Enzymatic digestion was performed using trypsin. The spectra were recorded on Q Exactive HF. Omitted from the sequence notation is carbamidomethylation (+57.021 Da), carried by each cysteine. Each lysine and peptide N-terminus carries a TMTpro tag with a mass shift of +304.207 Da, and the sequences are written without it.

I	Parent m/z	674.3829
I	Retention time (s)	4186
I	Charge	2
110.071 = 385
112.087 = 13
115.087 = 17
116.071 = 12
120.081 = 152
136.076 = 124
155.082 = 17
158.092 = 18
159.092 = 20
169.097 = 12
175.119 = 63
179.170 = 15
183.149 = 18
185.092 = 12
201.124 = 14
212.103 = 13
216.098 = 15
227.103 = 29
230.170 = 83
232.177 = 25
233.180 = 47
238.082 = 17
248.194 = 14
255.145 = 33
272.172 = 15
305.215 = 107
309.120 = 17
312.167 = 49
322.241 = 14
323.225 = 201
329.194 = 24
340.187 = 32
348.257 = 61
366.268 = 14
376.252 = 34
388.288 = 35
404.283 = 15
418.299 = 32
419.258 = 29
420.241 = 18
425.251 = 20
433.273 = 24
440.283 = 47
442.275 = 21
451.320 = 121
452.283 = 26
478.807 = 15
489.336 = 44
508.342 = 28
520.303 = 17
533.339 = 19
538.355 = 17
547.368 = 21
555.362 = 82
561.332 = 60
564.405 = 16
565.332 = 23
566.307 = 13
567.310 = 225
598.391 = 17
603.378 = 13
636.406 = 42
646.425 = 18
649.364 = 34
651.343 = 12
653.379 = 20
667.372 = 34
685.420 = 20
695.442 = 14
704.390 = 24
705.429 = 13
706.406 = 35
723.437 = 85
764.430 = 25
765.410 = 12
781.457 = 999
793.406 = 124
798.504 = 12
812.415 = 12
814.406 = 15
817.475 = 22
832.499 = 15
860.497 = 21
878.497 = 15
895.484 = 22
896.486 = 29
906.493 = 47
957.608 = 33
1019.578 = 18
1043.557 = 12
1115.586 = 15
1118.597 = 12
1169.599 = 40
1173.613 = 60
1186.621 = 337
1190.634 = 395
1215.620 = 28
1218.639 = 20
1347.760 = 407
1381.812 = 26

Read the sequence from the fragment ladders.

With a charge of 2+, the precursor at m/z 674.3829 amounts to 1346.751 Da as a neutral molecule.

Start at 19.018 (water plus a proton) and follow the y series from the C-terminus:
y1 175.119: +156.101 = R
y2 272.172: +97.053 = P
y3 329.194: +57.022 = G
y4 442.275: +113.081 = L/I
y5 555.362: +113.087 = L/I
y7 781.457: +226.095 = a gap that fits E + P (order open)
y8 896.486: +115.029 = D
Last y ion to whole peptide (MH+): 451.27 = F with the terminal +304.21

b series, N-terminal residue first, counted from a proton (1.007):
b1 452.283: +451.276 = F with the terminal +304.21
b2 567.310: +115.027 = D
b4 793.406: +226.096 = a gap that fits E + P (order open)
b5 906.493: +113.087 = L/I
b6 1019.578: +113.085 = L/I
From the final b ion to the whole peptide (MH+ minus water): 310.17 = unidentified residues

The steps fix FD<226.096>LLGPR, where a mass stands for residues that they leave open. L = Leu or Ile.

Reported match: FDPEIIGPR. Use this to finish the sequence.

PE weighs 226.095, for the gap of 226.096.
Whole peptide: calculated 1346.752 Da, measured 1346.751.

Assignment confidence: 0.99
Annotation:
| m/z | ion |
|---|---|
| 112.09 | imm R-NH3 |
| 120.08 | imm F |
| 158.09 | y1-NH3 |
| 175.12 | y1 |
| 255.15 | y2-NH3 |
| 272.17 | y2 |
| 305.22 | tag ion |
| 312.17 | y3-NH3 |
| 329.19 | y3 |
| 340.19 | int. PEI |
| 425.25 | y4-NH3 |
| 442.28 | y4 |
| 452.28 | b1 |
| 555.36 | y5 |
| 567.31 | b2 |
| 667.37 | y6-NH3 |
| 764.43 | y7-NH3 |
| 765.41 | a4 |
| 781.46 | y7 |
| 793.41 | b4 |
| 878.50 | a5 |
| 896.49 | y8 |
| 906.49 | b5 |
| 1019.58 | b6 |
| 1347.76 | precursor |